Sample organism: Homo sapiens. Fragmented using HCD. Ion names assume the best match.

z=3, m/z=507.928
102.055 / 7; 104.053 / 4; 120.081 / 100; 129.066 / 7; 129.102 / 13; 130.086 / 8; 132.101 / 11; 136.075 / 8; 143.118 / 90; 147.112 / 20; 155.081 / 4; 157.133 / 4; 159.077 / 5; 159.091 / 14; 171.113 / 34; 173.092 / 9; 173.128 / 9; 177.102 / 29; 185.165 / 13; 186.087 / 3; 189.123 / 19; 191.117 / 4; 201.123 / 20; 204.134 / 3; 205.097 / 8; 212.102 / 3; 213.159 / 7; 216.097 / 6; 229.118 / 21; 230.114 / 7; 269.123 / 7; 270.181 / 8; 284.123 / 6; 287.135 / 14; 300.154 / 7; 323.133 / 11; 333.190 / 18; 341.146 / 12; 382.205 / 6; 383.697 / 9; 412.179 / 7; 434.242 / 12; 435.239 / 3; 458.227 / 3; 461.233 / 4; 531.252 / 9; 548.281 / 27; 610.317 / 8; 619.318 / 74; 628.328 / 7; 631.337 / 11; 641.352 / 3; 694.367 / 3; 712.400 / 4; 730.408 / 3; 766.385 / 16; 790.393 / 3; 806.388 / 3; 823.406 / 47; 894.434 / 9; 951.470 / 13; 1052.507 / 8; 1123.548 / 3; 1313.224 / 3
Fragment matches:
147.112  y1
333.190  y2
434.242  y3
548.281  y4
619.318  y5
766.385  y6
383.697  y6²⁺
823.406  y7
951.470  y9
1052.507  y10
1123.548  y11
171.113  b2
270.181  b3
628.328  b7
129.102  y1-H2O
130.086  y1-NH3
531.252  y4-NH3
806.388  y7-NH3
610.317  b7-H2O
143.118  a2
129.066  int GA
155.081  int AT-H2O
159.077  int TG
173.092  int AT
177.102  int GF-CO
185.165  int LV-CO
186.087  int AN
201.123  int VE-CO
205.097  int GF
212.102  int ATG-H2O
213.159  int LV
216.097  int NT
229.118  int VE
230.114  int ATG
269.123  int ANT-H2O
287.135  int ANT
300.154  int VEA
102.055  imm E
120.081  imm F
159.091  imm W
Candidate: GLVEATGAGFANTWK (confidence 99%)
PTMs: none
Formula: C69H104N18O21
Calculated monoisotopic mass: 1520.7623 Da
Backbone bonds with an ion: 13 of 14
Organism: Homo sapiens
Precursor neutral mass: 1520.762 Da